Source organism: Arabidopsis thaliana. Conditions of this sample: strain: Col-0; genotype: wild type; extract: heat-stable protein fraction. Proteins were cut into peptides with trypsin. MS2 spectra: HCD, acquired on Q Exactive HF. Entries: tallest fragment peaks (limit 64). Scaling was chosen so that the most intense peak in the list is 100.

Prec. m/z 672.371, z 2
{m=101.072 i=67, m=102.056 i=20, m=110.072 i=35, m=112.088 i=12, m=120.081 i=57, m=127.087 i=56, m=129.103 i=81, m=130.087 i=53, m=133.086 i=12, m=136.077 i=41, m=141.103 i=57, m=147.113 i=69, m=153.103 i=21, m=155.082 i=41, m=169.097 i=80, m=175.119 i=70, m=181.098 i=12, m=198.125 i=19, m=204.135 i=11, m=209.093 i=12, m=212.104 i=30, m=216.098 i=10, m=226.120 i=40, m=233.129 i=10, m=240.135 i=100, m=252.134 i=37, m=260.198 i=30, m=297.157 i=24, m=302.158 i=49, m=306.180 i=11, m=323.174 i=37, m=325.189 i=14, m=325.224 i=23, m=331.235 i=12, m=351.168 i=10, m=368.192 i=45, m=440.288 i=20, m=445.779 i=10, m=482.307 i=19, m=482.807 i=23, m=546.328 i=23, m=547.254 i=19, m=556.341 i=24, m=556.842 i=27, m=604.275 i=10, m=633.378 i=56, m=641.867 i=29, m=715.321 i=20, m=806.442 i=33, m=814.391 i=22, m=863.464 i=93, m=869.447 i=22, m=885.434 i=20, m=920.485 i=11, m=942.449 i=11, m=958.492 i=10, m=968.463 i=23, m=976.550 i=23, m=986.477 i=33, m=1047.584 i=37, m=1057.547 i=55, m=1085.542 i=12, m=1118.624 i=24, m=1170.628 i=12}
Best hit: (cam)-APAALGPYSQAIK
Assignment confidence: toss-up, 60%
Other candidates: something unlisted (toss-up, 40%)
Annotation:
{m=101.072 i=67 (a1), m=102.056 i=20 (unassigned), m=110.072 i=35 (unassigned), m=112.088 i=12 (unassigned), m=120.081 i=57 (unassigned), m=127.087 i=56 (unassigned), m=129.103 i=81 (y1-H2O), m=130.087 i=53 (y1-NH3), m=133.086 i=12 (unassigned), m=136.077 i=41 (imm(Y)), m=141.103 i=57 (unassigned), m=147.113 i=69 (y1), m=153.103 i=21 (unassigned), m=155.082 i=41 (unassigned), m=169.097 i=80 (unassigned), m=175.119 i=70 (unassigned), m=181.098 i=12 (unassigned), m=198.125 i=19 (a2), m=204.135 i=11 (unassigned), m=209.093 i=12 (unassigned), m=212.104 i=30 (unassigned), m=216.098 i=10 (unassigned), m=226.120 i=40 (b2), m=233.129 i=10 (unassigned), m=240.135 i=100 (int. PAA), m=252.134 i=37 (unassigned), m=260.198 i=30 (y2), m=297.157 i=24 (b3), m=302.158 i=49 (unassigned), m=306.180 i=11 (unassigned), m=323.174 i=37 (unassigned), m=325.189 i=14 (unassigned), m=325.224 i=23 (unassigned), m=331.235 i=12 (y3), m=351.168 i=10 (unassigned), m=368.192 i=45 (b4), m=440.288 i=20 (unassigned), m=445.779 i=10 (unassigned), m=482.307 i=19 (unassigned), m=482.807 i=23 (unassigned), m=546.328 i=23 (y5), m=547.254 i=19 (int. PYSQA), m=556.341 i=24 (unassigned), m=556.842 i=27 (unassigned), m=604.275 i=10 (unassigned), m=633.378 i=56 (unassigned), m=641.867 i=29 (unassigned), m=715.321 i=20 (unassigned), m=806.442 i=33 (y7), m=814.391 i=22 (unassigned), m=863.464 i=93 (y8), m=869.447 i=22 (unassigned), m=885.434 i=20 (unassigned), m=920.485 i=11 (unassigned), m=942.449 i=11 (unassigned), m=958.492 i=10 (unassigned), m=968.463 i=23 (unassigned), m=976.550 i=23 (y9), m=986.477 i=33 (unassigned), m=1047.584 i=37 (y10), m=1057.547 i=55 (unassigned), m=1085.542 i=12 (unassigned), m=1118.624 i=24 (y11), m=1170.628 i=12 (unassigned)}